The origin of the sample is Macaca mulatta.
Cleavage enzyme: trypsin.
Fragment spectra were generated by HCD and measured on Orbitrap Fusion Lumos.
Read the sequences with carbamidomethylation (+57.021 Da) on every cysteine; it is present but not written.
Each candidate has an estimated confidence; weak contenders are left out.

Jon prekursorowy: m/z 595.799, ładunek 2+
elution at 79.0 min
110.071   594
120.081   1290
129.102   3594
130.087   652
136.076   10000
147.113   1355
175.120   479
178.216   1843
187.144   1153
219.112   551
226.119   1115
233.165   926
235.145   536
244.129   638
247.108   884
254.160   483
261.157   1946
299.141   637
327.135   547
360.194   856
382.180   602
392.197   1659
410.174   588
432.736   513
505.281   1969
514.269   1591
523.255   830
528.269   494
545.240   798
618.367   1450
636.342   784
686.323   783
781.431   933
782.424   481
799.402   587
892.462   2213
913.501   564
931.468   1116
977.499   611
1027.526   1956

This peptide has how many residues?
The peptide is 9 residues long.

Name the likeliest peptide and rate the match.
YYT[-18.0106]YLIMNK (90%)

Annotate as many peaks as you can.
y1-H2O = 129.102, y1-NH3 = 130.087, Y immonium = 136.076, y1 = 147.113, int(YT[-18.0106]-CO) = 219.112, y2-NH3 = 244.129, int(YT[-18.0106]) = 247.108, y2 = 261.157, a2 = 299.141, b2 = 327.135, int(T[-18.0106]YL) = 360.194, a3 = 382.180, y3 = 392.197, b3 = 410.174, y7^2 = 432.736, y4 = 505.281, y8^2 = 514.269, int(YT[-18.0106]YL) = 523.255, y5 = 618.367, b5 = 686.323, y6 = 781.431, b6 = 799.402, y8 = 1027.526

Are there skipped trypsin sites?
No site was missed.

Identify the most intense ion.
You are looking at Y immonium at m/z 136.076, which corresponds to the immonium ion of tyrosine.

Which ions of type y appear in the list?
y1, y2, y3, y4, y5, y6, y7 and y8.